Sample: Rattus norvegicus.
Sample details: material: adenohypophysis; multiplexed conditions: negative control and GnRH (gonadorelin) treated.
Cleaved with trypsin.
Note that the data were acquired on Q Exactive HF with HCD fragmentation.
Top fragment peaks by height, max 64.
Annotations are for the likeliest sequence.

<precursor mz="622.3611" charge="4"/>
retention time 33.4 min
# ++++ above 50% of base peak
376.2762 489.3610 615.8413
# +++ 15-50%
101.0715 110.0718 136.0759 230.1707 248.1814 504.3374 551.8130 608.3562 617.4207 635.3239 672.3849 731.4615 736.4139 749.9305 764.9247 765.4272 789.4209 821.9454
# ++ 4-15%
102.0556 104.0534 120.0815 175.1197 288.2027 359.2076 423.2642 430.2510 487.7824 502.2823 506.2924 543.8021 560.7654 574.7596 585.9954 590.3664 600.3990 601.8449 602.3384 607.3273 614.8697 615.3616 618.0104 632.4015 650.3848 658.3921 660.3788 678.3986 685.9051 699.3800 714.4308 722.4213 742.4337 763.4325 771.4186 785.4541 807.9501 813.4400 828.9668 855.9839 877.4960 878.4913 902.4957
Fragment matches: y1 at 376.2762, b6++ at 615.8413, y2 at 489.3610, b10++ at 821.9454, whole tag at 230.1707, b7++ at 672.3849, b8++ at 736.4139, y4 at 731.4615, b5++ at 551.8130, b9++ isotope at 765.4272, b9++ at 764.9247, immonium Q at 101.0715, y3 at 617.4207, y4-NH3 at 714.4308, b4++ at 487.7824, b10-NH3++ at 813.4400, b11++ at 878.4913, b6-NH3++ at 607.3273, y3-NH3 at 600.3990, immonium E at 102.0556, b3++ at 423.2642
Proposed sequence: [TMT6plex]-EK[TMT6plex]EEQQLQGNINQLK[TMT6plex] (secure, 99%)
Modified residues: a TMT 6/10/11-plex tag on the N-terminus, a TMT 6/10/11-plex tag on K2 and a TMT 6/10/11-plex tag on K15 | Theoretical neutral mass: 2485.4109 Da | Precursor error: +1.8 ppm | Share of listed intensity explained: 56% | Backbone bonds with an ion: 12 of 14 | Protein match: Early endosome antigen 1 (Eea1, A0A8I6AIN6) | Protein's organism: Rattus norvegicus | Neutral mass: 2485.415 Da